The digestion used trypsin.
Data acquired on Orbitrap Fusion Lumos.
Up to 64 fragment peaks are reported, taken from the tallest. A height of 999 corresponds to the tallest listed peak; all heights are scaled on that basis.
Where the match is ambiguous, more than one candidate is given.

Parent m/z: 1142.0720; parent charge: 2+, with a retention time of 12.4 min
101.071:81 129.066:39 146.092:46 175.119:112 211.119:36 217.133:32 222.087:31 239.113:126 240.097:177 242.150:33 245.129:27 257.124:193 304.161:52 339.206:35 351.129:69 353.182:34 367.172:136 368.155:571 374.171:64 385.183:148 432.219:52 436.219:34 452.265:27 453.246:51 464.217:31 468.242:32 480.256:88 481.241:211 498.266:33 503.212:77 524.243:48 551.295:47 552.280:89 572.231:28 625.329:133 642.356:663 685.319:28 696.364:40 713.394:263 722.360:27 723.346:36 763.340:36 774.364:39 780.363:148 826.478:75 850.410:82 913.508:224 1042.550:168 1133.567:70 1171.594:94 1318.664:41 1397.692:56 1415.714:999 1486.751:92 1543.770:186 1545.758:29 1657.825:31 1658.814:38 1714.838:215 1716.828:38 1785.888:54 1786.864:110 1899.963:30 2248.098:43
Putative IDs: {"QQQLAGNGAPFEESLAPLQER": "firm, 99%"}
Modifications: none | Molecular formula: C98H155N29O34 | Calculated monoisotopic mass: 2282.1291 Da | Precursor error: +0.1 ppm | Share of listed intensity explained: 88% | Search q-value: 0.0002 | Observed mass: 2282.129 Da | Residues whose order the peaks leave open: P17-L18
Marked peaks:
101.071 81 a1+
129.066 39 internal AG
146.092 46 unassigned
175.119 112 y1+
211.119 36 unassigned
217.133 32 internal PF-CO
222.087 31 unassigned
239.113 126 b2-H2O+
240.097 177 b2-NH3+
242.150 33 internal QL
245.129 27 internal PF
257.124 193 b2+
304.161 52 y2+
339.206 35 unassigned
351.129 69 unassigned
353.182 34 unassigned
367.172 136 b3-H2O+
368.155 571 b3-NH3+
374.171 64 internal PFE
385.183 148 b3+
432.219 52 y3+
436.219 34 unassigned
452.265 27 unassigned
453.246 51 unassigned
464.217 31 unassigned
468.242 32 internal PLQE
480.256 88 b4-H2O+
481.241 211 b4-NH3+
498.266 33 b4+
503.212 77 internal PFEE
524.243 48 unassigned
551.295 47 b5-H2O+
552.280 89 b5-NH3+
572.231 28 unassigned
625.329 133 y5-NH3+
642.356 663 y5+
685.319 28 unassigned
696.364 40 y6-NH3+
713.394 263 y6+
722.360 27 b7-H2O+
723.346 36 b7-NH3+
763.340 36 unassigned
774.364 39 unassigned
780.363 148 b8-NH3+
826.478 75 y7+
850.410 82 b9-H2O+
913.508 224 y8+
1042.550 168 y9+
1133.567 70 precursor-NH3++
1171.594 94 y10+
1318.664 41 y11+
1397.692 56 y12-H2O+
1415.714 999 y12+
1486.751 92 y13+
1543.770 186 y14+
1545.758 29 unassigned
1657.825 31 y15+
1658.814 38 y15+ iso1
1714.838 215 y16+
1716.828 38 unassigned
1785.888 54 y17+
1786.864 110 unassigned
1899.963 30 unassigned
2248.098 43 unassigned